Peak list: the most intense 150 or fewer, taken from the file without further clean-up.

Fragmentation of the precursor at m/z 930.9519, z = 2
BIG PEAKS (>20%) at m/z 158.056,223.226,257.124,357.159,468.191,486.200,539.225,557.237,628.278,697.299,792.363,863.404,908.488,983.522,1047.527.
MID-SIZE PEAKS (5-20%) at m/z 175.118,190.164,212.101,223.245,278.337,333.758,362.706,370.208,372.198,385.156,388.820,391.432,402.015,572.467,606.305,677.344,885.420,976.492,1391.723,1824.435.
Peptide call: C[+39.9949]AGITAASVALADAGINM[+15.9949]R (0.70)
Measured neutral mass: 1859.889 Da
Identified fragments: 175.12 y1; 357.16 a4; 372.20 y3-64; 385.16 b4; 468.19 b5-18; 486.20 b5; 539.23 b6-18; 557.24 b6; 606.31 y5; 628.28 b7; 677.34 y6; 697.30 b8-18; 792.36 y7; 863.40 y8; 885.42 b10; 976.49 y9; 1047.53 y10

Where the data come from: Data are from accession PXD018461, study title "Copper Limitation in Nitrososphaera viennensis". This sample is of Nitrososphaera viennensis EN76 origin. The sample: strain: EN76; material: cells; treatment: copper limitation (TETA chelator); time: 13 days; extract: TRIzol protein extract. The proteins had been digested by trypsin. Measured on Q Exactive Plus. Multiply charged fragments may be listed at their singly charged m/z, since the data were charge-deconvoluted.